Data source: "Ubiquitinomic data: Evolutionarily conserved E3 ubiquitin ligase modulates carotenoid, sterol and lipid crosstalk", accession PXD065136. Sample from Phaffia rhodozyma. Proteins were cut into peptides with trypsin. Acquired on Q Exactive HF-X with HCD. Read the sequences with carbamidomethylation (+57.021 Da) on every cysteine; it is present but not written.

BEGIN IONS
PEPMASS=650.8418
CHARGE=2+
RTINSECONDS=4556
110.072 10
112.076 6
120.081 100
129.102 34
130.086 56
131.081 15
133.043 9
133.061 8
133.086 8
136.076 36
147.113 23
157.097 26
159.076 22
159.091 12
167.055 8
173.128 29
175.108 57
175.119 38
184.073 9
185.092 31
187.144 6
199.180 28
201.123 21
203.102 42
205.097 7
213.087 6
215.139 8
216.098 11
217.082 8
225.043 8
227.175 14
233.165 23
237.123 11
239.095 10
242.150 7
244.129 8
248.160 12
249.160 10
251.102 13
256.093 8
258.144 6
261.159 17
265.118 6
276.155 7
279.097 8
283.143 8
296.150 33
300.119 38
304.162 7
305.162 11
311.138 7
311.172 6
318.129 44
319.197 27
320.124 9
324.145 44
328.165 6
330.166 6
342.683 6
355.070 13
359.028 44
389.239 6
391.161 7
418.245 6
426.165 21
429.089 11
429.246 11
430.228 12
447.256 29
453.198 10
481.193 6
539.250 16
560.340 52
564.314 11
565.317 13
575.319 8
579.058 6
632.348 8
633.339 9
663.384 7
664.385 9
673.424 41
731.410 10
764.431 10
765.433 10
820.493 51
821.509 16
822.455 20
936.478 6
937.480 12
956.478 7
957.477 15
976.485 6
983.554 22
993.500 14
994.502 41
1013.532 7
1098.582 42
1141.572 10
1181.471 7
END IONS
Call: TTDYFIIQATK
Estimated confidence: 0.99
Modifications: none | Chemical formula: C60H93N13O19 | Precursor mass error: -1.6 ppm | Share of listed intensity explained: 54% | Bond coverage: 9 of 10 | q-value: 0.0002 | Protein match: Putative phosphoinositide phosphatase (A0A0F7STX8) | Position in protein: 16-26 | Protein's organism: Phaffia rhodozyma | Residues the ladder does not order: none
Ion assignments:
immonium F 120.081
y1-H2O 129.102
y1-NH3 130.086
immonium Y 136.076
y1 147.113
a2 175.108
b2-H2O 185.092
II-CO internal 199.180
b2 203.102
TD internal 217.082
II internal 227.175
FI-CO internal 233.165
IQ internal 242.150
y2 248.160
DY-CO internal 251.102
FI internal 261.159
DY internal 279.097
YF-CO internal 283.143
b3-H2O 300.119
YF internal 311.138
b3 318.129
y3 319.197
DYF internal 426.165
y4-H2O 429.246
y4-NH3 430.228
y4 447.256
a4 453.198
b4 481.193
DYFI internal 539.250
y5 560.340
y6 673.424
y7 820.493
y8 983.554
y9 1098.582
Apparently also in the isolation window: SAFGDGTVFIER/2 at m/z 649.82, with b2 159.076, y1 175.119, y2 304.162, y4 564.314, y5 663.384, y6 764.431, y8 936.478, y9 993.500